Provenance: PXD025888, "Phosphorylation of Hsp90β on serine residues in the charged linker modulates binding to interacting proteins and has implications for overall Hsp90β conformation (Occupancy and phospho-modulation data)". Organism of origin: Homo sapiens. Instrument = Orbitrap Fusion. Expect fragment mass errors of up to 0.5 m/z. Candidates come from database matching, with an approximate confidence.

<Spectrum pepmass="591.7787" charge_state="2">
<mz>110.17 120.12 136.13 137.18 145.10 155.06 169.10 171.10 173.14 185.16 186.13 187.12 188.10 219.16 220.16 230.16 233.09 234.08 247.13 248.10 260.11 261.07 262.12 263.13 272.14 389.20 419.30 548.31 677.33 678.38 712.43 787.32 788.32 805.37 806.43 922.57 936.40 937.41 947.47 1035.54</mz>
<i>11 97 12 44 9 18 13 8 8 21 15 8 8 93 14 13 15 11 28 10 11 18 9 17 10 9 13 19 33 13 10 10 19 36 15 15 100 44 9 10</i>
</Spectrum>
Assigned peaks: 185.16 = y1 | 219.16 = a2 | 230.16 = b2-NH3 | 247.13 = b2 | 272.14 = y2 | 419.30 = y3 | 548.31 = y4 | 677.33 = y5 | 678.38 = y5 M+1 | 788.32 = y6-NH3 | 805.37 = y6 | 806.43 = y6 M+1 | 936.40 = y7 | 937.41 = y7 M+1 | 1035.54 = y8
Candidate: FVMQEEFSR[Label:13C(6)15N(4)]
Est. probability: 99%
Runners-up: none close
Modified residues: a heavy SILAC label on R9 | Calculated monoisotopic mass: 1181.5415 Da | Precursor mass error: +1.2 ppm | Taxon: Homo sapiens | Neutral mass: 1181.543 Da